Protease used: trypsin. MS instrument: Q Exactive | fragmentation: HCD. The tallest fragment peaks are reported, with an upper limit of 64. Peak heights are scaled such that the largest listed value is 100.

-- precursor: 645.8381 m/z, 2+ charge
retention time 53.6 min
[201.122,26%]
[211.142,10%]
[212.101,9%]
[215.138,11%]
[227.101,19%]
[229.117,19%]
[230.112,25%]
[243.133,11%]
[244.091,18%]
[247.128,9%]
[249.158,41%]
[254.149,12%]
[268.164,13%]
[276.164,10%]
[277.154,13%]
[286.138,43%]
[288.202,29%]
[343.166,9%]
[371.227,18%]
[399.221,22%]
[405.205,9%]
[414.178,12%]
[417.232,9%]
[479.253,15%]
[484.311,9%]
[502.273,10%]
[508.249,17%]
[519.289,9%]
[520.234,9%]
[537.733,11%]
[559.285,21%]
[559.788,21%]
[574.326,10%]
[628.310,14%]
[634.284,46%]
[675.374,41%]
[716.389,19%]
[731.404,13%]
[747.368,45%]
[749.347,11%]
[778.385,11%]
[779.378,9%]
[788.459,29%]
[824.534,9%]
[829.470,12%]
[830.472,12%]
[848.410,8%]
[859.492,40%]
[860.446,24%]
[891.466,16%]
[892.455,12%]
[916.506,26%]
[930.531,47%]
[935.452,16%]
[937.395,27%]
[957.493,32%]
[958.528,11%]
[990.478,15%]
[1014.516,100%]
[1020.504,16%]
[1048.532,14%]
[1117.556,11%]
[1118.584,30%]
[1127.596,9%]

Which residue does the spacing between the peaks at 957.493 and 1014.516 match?
The two peaks differ by 57.023; this matches glycine (G), residue mass 57.021.

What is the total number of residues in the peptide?
Number of residues: 11.

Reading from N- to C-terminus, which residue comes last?
Arginine (R).

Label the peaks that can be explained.
y2 +TR = 276.16, y3 +E = 405.21, y4 +D = 520.23, y5 +N = 634.28, y6 +I = 747.37, y7 +L = 860.45, y8 +P = 957.49, y8^2 = 479.25, y9 +G = 1014.52, y10 +L = 1127.60, b2 +YL = 277.15, a2 = 249.16, int LGP = 268.16

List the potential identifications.
1) YLGPLINDETR, probability 99%

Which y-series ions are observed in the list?
y2, y3, y4, y5, y6, y7, y8, y9 and y10.

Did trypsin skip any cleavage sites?
None were missed.

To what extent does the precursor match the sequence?
Against the calculated m/z of 645.8381, the error is +0.1 ppm.